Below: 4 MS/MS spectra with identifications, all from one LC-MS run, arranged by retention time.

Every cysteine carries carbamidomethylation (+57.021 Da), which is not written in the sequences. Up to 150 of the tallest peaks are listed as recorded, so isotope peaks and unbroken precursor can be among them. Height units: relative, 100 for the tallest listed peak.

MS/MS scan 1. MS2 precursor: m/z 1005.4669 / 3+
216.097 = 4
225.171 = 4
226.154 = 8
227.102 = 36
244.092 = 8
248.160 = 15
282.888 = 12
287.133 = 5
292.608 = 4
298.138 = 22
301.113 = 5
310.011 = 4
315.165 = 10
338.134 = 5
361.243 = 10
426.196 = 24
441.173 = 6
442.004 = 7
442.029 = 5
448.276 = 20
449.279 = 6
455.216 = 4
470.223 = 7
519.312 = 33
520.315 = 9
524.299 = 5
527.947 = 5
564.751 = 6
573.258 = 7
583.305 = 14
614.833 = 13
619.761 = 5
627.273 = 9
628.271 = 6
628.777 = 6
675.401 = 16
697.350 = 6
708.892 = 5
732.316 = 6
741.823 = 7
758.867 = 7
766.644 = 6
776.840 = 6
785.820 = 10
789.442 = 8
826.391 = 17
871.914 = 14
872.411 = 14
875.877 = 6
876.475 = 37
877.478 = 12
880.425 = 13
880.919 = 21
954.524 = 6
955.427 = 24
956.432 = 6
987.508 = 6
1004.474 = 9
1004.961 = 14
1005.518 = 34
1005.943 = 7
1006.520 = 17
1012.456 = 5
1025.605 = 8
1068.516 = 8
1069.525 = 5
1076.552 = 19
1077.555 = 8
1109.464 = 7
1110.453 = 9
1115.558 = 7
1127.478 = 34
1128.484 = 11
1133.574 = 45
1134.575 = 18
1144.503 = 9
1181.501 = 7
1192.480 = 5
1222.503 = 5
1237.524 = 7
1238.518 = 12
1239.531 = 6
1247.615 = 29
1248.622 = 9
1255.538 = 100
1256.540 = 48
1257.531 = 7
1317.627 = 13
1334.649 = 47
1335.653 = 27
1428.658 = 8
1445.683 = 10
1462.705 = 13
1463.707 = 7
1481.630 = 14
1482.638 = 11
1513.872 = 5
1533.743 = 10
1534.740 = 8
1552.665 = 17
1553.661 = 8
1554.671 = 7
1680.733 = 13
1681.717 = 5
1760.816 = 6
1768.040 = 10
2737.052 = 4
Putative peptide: KPDELNEEGDQPEAQSNGAESNGVASLTK 99%
Elemental formula: C122H196N36O53
Precursor error: +1.3 ppm
Species: Sparus aurata
Order taken from the database: K1-P2, D3-E4, P12-E13, A19-E20, G23-V24, T28-K29
Annotated peaks:
| m/z | ion |
|---|---|
| 216.097 | QS internal |
| 226.154 | b2 |
| 227.102 | b4-NH3 2+ |
| 244.092 | NE internal |
| 248.160 | y2 |
| 287.133 | AQS internal |
| 298.138 | PEA internal |
| 301.113 | GDQ internal |
| 315.165 | GVAS internal |
| 361.243 | y3 |
| 426.196 | QPEA internal |
| 448.276 | y4 |
| 449.279 | y4 isotope |
| 470.223 | b4 |
| 519.312 | y5 |
| 520.315 | y5 isotope |
| 583.305 | b5 |
| 619.761 | b11-NH3 2+ |
| 627.273 | PEAQSN internal |
| 628.271 | PEAQSN internal isotope |
| 675.401 | y7 |
| 697.350 | b6 |
| 732.316 | b13-H2O 2+ |
| 758.867 | y16-NH3 2+ |
| 776.840 | b14 2+ |
| 789.442 | y8 |
| 826.391 | b7 |
| 871.914 | y18-NH3 2+ |
| 872.411 | y18-NH3 2+ isotope |
| 875.877 | b16-NH3 2+ |
| 876.475 | y9 |
| 877.478 | y9 isotope |
| 880.425 | y18 2+ |
| 955.427 | b8 |
| 956.432 | b8 isotope |
| 987.508 | y10-H2O |
| 1012.456 | b9 |
| 1076.552 | y11 |
| 1077.555 | y11 isotope |
| 1109.464 | b10-H2O |
| 1110.453 | b10-NH3 |
| 1115.558 | y12-H2O |
| 1127.478 | b10 |
| 1128.484 | b10 isotope |
| 1133.574 | y12 |
| 1134.575 | y12 isotope |
| 1237.524 | b11-H2O |
| 1238.518 | b11-NH3 |
| 1239.531 | b11-NH3 isotope |
| 1247.615 | y13 |
| 1248.622 | y13 isotope |
| 1255.538 | b11 |
| 1256.540 | b11 isotope |
| 1317.627 | y14-NH3 |
| 1334.649 | y14 |
| 1335.653 | y14 isotope |
| 1445.683 | y15-NH3 |
| 1462.705 | y15 |
| 1463.707 | y15 isotope |
| 1481.630 | b13 |
| 1482.638 | b13 isotope |
| 1533.743 | y16 |
| 1534.740 | y16 isotope |
| 1552.665 | b14 |
| 1553.661 | b14 isotope |
| 1554.671 | b14 2nd isotope |
| 1680.733 | b15 |

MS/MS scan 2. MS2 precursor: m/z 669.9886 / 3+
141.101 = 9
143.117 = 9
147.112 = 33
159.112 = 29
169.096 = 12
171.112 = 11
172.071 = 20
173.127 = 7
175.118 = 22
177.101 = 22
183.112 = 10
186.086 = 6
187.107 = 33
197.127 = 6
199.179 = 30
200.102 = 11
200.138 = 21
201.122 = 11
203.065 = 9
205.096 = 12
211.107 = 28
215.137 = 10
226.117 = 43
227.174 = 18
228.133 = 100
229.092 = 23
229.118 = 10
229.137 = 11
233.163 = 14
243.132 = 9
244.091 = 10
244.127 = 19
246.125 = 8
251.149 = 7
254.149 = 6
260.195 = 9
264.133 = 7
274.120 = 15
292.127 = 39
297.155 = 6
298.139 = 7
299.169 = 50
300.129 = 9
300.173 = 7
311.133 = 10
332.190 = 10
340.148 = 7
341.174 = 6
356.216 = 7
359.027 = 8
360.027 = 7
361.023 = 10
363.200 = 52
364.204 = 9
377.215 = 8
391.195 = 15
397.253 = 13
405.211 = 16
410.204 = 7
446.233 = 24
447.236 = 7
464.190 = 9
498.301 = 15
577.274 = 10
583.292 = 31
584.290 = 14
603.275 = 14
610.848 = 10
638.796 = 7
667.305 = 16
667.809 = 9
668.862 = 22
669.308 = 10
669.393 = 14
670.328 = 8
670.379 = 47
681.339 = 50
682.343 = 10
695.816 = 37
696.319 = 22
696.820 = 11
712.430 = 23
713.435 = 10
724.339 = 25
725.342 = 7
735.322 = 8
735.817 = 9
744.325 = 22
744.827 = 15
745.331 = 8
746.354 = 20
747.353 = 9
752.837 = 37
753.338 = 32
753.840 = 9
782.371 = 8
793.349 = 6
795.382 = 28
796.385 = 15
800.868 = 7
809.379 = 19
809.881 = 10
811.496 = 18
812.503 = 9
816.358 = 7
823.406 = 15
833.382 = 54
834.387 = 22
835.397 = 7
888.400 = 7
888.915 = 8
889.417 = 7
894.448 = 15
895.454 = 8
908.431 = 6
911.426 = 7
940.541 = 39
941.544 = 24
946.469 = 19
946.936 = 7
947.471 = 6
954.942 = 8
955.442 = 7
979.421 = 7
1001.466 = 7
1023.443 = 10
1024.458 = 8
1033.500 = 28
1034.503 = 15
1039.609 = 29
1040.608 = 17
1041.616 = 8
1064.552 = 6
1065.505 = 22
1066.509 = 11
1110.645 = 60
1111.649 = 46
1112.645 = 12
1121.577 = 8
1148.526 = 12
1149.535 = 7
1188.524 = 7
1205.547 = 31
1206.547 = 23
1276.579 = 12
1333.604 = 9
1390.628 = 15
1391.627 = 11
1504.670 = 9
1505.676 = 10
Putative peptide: VSGFINGGAGDSLSYHNGQK 99%
Elemental formula: C86H130N26O30
Precursor error: -0.3 ppm
Species: Sparus aurata
Order taken from the database: G18-Q19
Annotated peaks:
| m/z | ion |
|---|---|
| 147.112 | y1 |
| 159.112 | a2 |
| 169.096 | b2-H2O |
| 186.086 | GGA internal |
| 187.107 | b2 |
| 226.117 | b3-H2O |
| 229.092 | NGG internal |
| 244.091 | AGD internal |
| 244.127 | b3 |
| 292.127 | SGF internal |
| 300.129 | NGQ internal |
| 332.190 | y3 |
| 363.200 | a4 |
| 364.204 | a4 isotope |
| 391.195 | b4 |
| 405.211 | SGFI internal |
| 446.233 | y4 |
| 447.236 | y4 isotope |
| 583.292 | y5 |
| 584.290 | y5 isotope |
| 603.275 | y11 2+ |
| 638.796 | y12 2+ |
| 667.305 | y13 2+ |
| 667.809 | y13 2+ isotope |
| 695.816 | y14 2+ |
| 696.319 | y14 2+ isotope |
| 696.820 | y14 2+ 2nd isotope |
| 744.325 | y15-NH3 2+ |
| 744.827 | y15-NH3 2+ isotope |
| 745.331 | y15-NH3 2+ 2nd isotope |
| 746.354 | y6 |
| 747.353 | y6 isotope |
| 752.837 | y15 2+ |
| 753.338 | y15 2+ isotope |
| 753.840 | y15 2+ 2nd isotope |
| 800.868 | y16-NH3 2+ |
| 809.379 | y16 2+ |
| 809.881 | y16 2+ isotope |
| 816.358 | y7-NH3 |
| 833.382 | y7 |
| 834.387 | y7 isotope |
| 835.397 | y7 2nd isotope |
| 911.426 | y18 2+ |
| 946.469 | y8 |
| 947.471 | y8 isotope |
| 954.942 | y19 2+ |
| 955.442 | y19 2+ isotope |
| 1033.500 | y9 |
| 1034.503 | y9 isotope |
| 1148.526 | y10 |
| 1149.535 | y10 isotope |
| 1188.524 | y11-NH3 |
| 1205.547 | y11 |
| 1206.547 | y11 isotope |
| 1276.579 | y12 |
| 1333.604 | y13 |
| 1390.628 | y14 |
| 1391.627 | y14 isotope |
| 1504.670 | y15 |
| 1505.676 | y15 isotope |

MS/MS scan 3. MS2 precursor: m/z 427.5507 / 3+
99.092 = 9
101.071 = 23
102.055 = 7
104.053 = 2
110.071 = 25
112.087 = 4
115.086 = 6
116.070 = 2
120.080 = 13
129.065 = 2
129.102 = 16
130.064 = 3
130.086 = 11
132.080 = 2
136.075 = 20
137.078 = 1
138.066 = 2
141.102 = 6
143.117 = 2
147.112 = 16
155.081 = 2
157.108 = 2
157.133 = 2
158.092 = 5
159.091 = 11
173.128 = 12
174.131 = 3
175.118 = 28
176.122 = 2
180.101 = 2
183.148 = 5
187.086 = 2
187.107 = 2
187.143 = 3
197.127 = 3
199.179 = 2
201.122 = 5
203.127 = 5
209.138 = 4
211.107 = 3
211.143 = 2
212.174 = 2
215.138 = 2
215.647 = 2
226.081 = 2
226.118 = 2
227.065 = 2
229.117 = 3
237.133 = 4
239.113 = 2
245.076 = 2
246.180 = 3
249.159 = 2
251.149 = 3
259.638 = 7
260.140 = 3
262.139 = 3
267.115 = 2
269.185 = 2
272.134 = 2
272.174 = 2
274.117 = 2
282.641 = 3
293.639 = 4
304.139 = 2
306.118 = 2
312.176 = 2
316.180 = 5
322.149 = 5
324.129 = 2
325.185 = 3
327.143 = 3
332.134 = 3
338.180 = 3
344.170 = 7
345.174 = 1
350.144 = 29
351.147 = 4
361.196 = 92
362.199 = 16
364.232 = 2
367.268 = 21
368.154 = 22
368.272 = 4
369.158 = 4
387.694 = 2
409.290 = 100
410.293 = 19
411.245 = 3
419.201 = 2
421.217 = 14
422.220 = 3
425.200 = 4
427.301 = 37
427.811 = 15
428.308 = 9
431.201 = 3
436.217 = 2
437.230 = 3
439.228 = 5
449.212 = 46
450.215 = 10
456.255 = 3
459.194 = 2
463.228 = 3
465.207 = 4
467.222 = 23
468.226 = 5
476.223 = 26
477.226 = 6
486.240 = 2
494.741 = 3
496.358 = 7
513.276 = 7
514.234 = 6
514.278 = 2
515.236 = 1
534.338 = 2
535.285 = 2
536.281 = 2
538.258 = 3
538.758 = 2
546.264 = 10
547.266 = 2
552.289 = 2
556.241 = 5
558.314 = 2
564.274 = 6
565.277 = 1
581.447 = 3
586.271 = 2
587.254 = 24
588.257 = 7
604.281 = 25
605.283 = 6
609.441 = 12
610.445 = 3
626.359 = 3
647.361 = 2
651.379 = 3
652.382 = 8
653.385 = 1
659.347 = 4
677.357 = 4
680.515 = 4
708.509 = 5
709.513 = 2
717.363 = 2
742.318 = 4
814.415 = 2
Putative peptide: ETHVPLQDWR 99%
Elemental formula: C57H85N17O17
Precursor error: -0.5 ppm
Species: Sparus aurata
Order taken from the database: E1-H3
Annotated peaks:
| m/z | ion |
|---|---|
| 101.071 | Q immonium |
| 102.055 | a1 |
| 110.071 | H immonium |
| 112.087 | R-NH3 immonium |
| 157.108 | y1-H2O |
| 158.092 | y1-NH3 |
| 159.091 | W immonium |
| 175.118 | y1 |
| 176.122 | y1 isotope |
| 183.148 | PL-CO internal |
| 197.127 | VP internal |
| 209.138 | HV-CO internal |
| 211.143 | PL internal |
| 237.133 | HV internal |
| 239.113 | TH internal |
| 282.641 | b5 2+ |
| 293.639 | y4-H2O 2+ |
| 338.180 | THV internal |
| 344.170 | y2-NH3 |
| 345.174 | y2-NH3 isotope |
| 350.144 | b3-H2O |
| 351.147 | b3-H2O isotope |
| 361.196 | y2 |
| 362.199 | y2 isotope |
| 368.154 | b3 |
| 369.158 | b3 isotope |
| 439.228 | a4 |
| 449.212 | b4-H2O |
| 450.215 | b4-H2O isotope |
| 459.194 | y3-NH3 |
| 467.222 | b4 |
| 468.226 | b4 isotope |
| 476.223 | y3 |
| 477.226 | y3 isotope |
| 536.281 | a5 |
| 546.264 | b5-H2O |
| 547.266 | b5-H2O isotope |
| 564.274 | b5 |
| 565.277 | b5 isotope |
| 586.271 | y4-H2O |
| 587.254 | y4-NH3 |
| 588.257 | y4-NH3 isotope |
| 604.281 | y4 |
| 605.283 | y4 isotope |
| 659.347 | b6-H2O |
| 677.357 | b6 |
| 717.363 | y5 |
| 814.415 | y6 |

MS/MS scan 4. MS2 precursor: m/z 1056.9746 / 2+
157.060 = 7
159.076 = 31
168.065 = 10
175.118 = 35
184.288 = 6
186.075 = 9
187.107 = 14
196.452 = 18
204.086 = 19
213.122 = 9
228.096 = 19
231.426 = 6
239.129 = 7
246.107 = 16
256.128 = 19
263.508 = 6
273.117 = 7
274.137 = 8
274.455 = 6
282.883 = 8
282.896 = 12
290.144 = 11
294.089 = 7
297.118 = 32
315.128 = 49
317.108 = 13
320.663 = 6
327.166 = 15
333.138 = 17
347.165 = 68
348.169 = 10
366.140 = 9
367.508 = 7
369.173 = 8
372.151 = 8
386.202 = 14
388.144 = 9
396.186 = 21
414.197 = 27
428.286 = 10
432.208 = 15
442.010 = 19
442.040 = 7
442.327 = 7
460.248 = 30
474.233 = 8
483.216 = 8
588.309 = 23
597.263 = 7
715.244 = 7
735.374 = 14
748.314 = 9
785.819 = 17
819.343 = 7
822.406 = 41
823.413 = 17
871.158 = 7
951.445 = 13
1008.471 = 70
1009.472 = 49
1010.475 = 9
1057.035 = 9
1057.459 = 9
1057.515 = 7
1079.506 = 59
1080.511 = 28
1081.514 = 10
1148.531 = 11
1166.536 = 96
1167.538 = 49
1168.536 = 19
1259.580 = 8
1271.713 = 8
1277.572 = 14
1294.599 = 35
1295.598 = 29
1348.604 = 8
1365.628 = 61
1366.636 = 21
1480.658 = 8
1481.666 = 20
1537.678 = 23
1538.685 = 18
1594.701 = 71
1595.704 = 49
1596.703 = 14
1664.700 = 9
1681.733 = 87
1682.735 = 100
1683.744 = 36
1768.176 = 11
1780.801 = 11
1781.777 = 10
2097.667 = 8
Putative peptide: SASSVSGGDAQSAGESFQIGDR 99%
Elemental formula: C84H133N27O37
Precursor error: -0.4 ppm
Species: Sparus aurata
Order taken from the database: S1-A2
Annotated peaks:
| m/z | ion |
|---|---|
| 159.076 | b2 |
| 175.118 | y1 |
| 187.107 | SV internal |
| 228.096 | b3-H2O |
| 246.107 | b3 |
| 256.128 | SSV-H2O internal |
| 273.117 | y2-NH3 |
| 274.137 | SSV internal |
| 290.144 | y2 |
| 315.128 | b4-H2O |
| 317.108 | SGGD internal |
| 333.138 | b4 |
| 347.165 | y3 |
| 348.169 | y3 isotope |
| 372.151 | GDAQ internal |
| 414.197 | b5-H2O |
| 432.208 | b5 |
| 460.248 | y4 |
| 588.309 | y5 |
| 735.374 | y6 |
| 819.343 | b10 |
| 822.406 | y7 |
| 823.413 | y7 isotope |
| 951.445 | y8 |
| 1008.471 | y9 |
| 1009.472 | y9 isotope |
| 1010.475 | y9 2nd isotope |
| 1079.506 | y10 |
| 1080.511 | y10 isotope |
| 1081.514 | y10 2nd isotope |
| 1148.531 | y11-H2O |
| 1166.536 | y11 |
| 1167.538 | y11 isotope |
| 1168.536 | y11 2nd isotope |
| 1277.572 | y12-NH3 |
| 1294.599 | y12 |
| 1295.598 | y12 isotope |
| 1348.604 | y13-NH3 |
| 1365.628 | y13 |
| 1366.636 | y13 isotope |
| 1480.658 | y14 |
| 1537.678 | y15 |
| 1538.685 | y15 isotope |
| 1594.701 | y16 |
| 1595.704 | y16 isotope |
| 1596.703 | y16 2nd isotope |
| 1664.700 | y17-NH3 |
| 1681.733 | y17 |
| 1682.735 | y17 isotope |
| 1683.744 | y17 2nd isotope |
| 1780.801 | y18 |

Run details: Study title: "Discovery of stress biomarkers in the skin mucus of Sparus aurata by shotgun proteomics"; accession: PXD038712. The biological material was derived from Sparus aurata. Experimental condition: material: skin mucus; treatment: hypoxia. Proteolysis was carried out with trypsin. Instrument: Q Exactive.